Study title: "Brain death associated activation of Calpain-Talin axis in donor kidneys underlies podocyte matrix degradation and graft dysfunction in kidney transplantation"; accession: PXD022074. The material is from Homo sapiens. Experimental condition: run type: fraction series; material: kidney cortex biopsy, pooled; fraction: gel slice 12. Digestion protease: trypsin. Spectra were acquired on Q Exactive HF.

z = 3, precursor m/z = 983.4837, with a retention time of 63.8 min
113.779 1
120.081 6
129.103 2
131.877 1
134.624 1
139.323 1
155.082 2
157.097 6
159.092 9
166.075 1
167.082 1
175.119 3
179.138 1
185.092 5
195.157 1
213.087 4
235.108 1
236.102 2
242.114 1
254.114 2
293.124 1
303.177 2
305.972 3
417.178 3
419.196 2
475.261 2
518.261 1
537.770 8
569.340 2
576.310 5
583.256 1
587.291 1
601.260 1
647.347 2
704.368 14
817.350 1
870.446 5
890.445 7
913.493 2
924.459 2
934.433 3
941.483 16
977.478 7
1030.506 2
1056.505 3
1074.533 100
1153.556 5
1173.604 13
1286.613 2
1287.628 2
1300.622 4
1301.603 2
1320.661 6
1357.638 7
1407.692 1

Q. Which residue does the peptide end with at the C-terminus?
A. It is arginine (R).

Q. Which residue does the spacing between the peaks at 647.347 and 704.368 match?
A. Gap 57.021: glycine (G), residue mass 57.021.

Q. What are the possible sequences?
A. KLQQADWAPDFGPSSFVPSWGATATGAR (prob. 99%)

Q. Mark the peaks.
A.
1074.533	y11
941.483	b8
704.368	y8
1173.604	y12
159.092	immonium W
537.770	y11^2+
977.478	y10
890.445	y9
157.097	int(PS-CO)
1320.661	y13
120.081	immonium F
870.446	b7
576.310	y6
1153.556	b10
185.092	int(PS)
1300.622	b11
213.087	int(PD)
175.119	y1
417.178	int(PDFG)
569.340	b5
647.347	y7
924.459	b8-NH3
913.493	a8
303.177	y3
155.082	int(GP)
475.261	y5
235.108	int(SF)
1407.692	y14
601.260	int(PDFGPS)
242.114	int(GPS)
518.261	int(PSSFV)
167.082	int(PS-H2O)